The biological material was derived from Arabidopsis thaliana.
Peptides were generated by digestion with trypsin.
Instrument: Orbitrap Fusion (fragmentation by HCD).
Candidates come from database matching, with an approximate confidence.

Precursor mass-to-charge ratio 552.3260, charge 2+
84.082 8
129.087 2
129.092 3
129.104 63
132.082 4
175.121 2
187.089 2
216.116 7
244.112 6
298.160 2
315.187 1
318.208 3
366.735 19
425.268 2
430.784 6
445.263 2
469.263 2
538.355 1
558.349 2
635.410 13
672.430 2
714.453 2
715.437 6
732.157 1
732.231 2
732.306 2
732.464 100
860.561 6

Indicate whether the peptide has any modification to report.
Modifications to report: none.

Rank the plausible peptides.
  GWKPPLHIR: 99%

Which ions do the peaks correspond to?
732.46 → y6
366.74 → y6++
635.41 → y5
84.08 → imm K-NH3
216.12 → a2
244.11 → b2
430.78 → y7++
860.56 → y7
715.44 → y6-NH3
318.21 → y5++
558.35 → int PPLHI
469.26 → b4
175.12 → y1
445.26 → int PPLH
425.27 → y3
315.19 → int WK
538.36 → y4